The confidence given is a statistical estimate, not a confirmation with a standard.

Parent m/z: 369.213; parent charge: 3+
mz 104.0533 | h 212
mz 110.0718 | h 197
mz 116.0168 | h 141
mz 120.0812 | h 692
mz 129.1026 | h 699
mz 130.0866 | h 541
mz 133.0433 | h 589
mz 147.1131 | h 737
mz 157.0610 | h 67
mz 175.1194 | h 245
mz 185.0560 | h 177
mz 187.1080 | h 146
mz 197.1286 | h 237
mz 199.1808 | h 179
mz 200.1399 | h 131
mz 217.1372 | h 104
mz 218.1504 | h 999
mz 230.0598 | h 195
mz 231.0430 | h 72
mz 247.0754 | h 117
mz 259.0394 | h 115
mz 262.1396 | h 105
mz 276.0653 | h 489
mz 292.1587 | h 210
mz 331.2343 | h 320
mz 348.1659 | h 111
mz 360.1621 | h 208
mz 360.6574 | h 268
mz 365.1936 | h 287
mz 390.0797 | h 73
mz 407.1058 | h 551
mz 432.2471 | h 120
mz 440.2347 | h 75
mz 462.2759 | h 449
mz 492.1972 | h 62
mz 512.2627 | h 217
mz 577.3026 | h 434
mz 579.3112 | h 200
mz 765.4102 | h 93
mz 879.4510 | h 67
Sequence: LLNK[+58.0055]FGLDK
Confidence in the match: moderate
Precursor neutral mass: 1104.617 Da
Labelled peaks:
  120.0812 imm F
  129.1026 y(1)-H2O+
  130.0866 y(1)-NH3+
  147.1131 y(1)+
  199.1808 a(2)+
  262.1396 y(2)+
  432.2471 y(4)+
  440.2347 y(7)++
  579.3112 y(5)+
  765.4102 y(6)+
  879.4510 y(7)+

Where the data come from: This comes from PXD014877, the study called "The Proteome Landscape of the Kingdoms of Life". The sample: organism: Gallus gallus; fraction: high-pH fraction 7. The sample was digested using trypsin. The peptide ions were fragmented by HCD; the mass spectrometer was Q Exactive.